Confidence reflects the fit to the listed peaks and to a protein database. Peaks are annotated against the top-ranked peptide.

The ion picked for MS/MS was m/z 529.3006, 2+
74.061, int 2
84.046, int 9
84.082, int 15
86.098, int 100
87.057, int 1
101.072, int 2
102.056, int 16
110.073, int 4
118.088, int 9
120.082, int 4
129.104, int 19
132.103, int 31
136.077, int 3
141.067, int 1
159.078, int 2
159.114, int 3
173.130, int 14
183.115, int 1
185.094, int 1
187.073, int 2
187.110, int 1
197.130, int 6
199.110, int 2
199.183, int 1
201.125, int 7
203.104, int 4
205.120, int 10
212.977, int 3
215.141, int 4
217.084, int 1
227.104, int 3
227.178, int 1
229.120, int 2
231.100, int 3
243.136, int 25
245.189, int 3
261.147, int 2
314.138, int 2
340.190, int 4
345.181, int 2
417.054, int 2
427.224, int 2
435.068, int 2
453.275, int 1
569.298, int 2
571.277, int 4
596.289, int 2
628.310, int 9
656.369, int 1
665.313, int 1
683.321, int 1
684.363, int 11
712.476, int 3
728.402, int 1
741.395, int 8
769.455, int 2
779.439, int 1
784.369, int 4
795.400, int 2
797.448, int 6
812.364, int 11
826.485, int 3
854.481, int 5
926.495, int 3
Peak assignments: 84.05 -> immonium E-H2O, 84.08 -> immonium K-NH3, 86.10 -> immonium L/I, 102.06 -> immonium E, 132.10 -> y1, 185.09 -> int(SP), 199.11 -> int(PE-CO), 199.18 -> int(LL-CO), 217.08 -> int(ES), 227.10 -> int(PE), 227.18 -> int(LL), 243.14 -> y2-H2O, 261.15 -> y2, 314.14 -> int(ESP), 340.19 -> int(PEL), 345.18 -> b3, 427.22 -> int(SPEL), 453.28 -> int(PELL), 571.28 -> b5, 656.37 -> a6, 684.36 -> b6, 769.46 -> a7, 779.44 -> b7-H2O, 797.45 -> b7, 926.50 -> b8
Interpretation: KESPELLEL (0.99)
PTMs: none
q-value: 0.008
Protein: Something about silencing protein 10 (UTP3, Q9NQZ2)
Organism: Homo sapiens
Observed mass: 1056.587 Da
Order not fixed by the main ion series: K1-S3, P4-E5

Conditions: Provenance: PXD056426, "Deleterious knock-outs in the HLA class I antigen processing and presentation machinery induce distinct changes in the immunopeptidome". The sample was sourced from Homo sapiens. Enzyme: none (no digestion step). Note that the data were acquired on Q Exactive HF with HCD fragmentation.